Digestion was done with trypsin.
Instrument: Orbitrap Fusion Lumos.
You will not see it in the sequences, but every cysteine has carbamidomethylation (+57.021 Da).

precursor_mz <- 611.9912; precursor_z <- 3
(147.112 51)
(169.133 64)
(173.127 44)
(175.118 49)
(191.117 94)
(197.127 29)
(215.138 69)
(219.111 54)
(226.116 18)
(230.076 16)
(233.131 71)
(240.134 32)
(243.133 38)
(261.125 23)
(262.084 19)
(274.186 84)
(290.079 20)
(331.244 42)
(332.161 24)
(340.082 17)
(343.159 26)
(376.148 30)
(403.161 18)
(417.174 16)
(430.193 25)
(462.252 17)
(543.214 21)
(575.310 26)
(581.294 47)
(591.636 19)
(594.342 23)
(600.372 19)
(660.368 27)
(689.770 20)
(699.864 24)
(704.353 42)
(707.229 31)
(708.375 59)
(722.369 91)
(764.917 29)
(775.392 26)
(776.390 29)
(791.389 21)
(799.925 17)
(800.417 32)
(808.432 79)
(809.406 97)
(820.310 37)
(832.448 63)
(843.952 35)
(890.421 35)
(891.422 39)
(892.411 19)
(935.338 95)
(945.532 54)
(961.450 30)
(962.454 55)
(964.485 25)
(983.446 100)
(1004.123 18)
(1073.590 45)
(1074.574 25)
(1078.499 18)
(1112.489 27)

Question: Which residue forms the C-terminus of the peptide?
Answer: Lysine, i.e. K.

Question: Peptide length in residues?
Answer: Peptide length = 15 residues.

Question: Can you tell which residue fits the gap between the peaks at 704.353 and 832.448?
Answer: Spacing 128.095 -> lysine (K), residue mass 128.095.

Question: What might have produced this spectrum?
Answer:
- FASINDLQIKEEDR[Dimethyl]K 90%

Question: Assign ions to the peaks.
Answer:
- y1, 147.11
- y2, 331.24
- y4, 575.31
- y5, 704.35
- y6, 832.45
- y7, 945.53
- y8, 1073.59
- y11++, 708.38
- y12++, 764.92
- y13++, 808.43
- y14++, 843.95
- b2, 219.11
- y11-NH3++, 699.86
- y13-NH3++, 799.93
- a2, 191.12
- IND internal, 343.16
- SIND internal, 430.19

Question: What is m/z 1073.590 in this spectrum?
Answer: The ion y8 accounts for m/z 1073.590: the last 8 residues (QIKEEDRK), charge 1+.

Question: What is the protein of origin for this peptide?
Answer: Nuclear transport factor 2 family protein (Fjoh_2964, A5FFN8), residues 121 to 135.

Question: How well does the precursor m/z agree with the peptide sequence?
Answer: m/z (calc) = 611.9950; error = -6.2 ppm.